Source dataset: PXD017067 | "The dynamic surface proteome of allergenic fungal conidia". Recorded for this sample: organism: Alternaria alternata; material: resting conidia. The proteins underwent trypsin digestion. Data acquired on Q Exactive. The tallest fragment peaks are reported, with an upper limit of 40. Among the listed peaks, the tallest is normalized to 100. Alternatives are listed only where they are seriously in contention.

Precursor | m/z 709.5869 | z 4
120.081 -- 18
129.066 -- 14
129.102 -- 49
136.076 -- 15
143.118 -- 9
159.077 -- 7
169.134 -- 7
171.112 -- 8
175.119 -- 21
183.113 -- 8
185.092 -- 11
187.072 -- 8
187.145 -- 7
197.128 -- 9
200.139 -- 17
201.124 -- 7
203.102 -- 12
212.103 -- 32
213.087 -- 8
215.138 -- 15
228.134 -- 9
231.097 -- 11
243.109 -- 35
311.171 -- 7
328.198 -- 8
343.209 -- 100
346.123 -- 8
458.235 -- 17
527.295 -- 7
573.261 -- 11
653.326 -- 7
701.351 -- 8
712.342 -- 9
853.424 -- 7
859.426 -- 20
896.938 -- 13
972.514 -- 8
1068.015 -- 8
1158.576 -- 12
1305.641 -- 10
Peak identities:
* 175.12 = y1
* 343.21 = y3
* 458.24 = y4
* 573.26 = y5
* 701.35 = y6
* 859.43 = y8
* 972.51 = y9
* 1158.58 = y11
* 1305.64 = y12
* 653.33 = y12^2+
* 853.42 = y16^2+
* 896.94 = y17^2+
* 1068.02 = y20^2+
* 712.34 = y20^3+
* 129.07 = b2
* 243.11 = b3
* 143.12 = int(IG-CO)
* 159.08 = int(GT)
* 171.11 = int(IG)
* 185.09 = int(DP-CO)
* 187.07 = int(GE)
* 187.15 = int(LT-CO)
* 197.13 = int(LT-H2O)
* 200.14 = int(NL-CO)
* 203.10 = int(TE-CO)
* 212.10 = int(PN)
* 213.09 = int(DP)
* 215.14 = int(LT)
* 228.13 = int(NL)
* 231.10 = int(TE)
* 346.12 = int(TED)
* 120.08 = immonium F
Top hit: GANLTEDPNMSGNTKFGEIGTKDDPAR 0.99
Formula: C117H187N35O45S; Mass error: +1.5 ppm; Intensity explained: 82%; Cleavages seen: 14 of 26; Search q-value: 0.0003; Source protein: SMP domain-containing protein (AA0117_g7295, A0A177DEP0); Position in protein: 130-156; Measured neutral mass: 2834.318 Da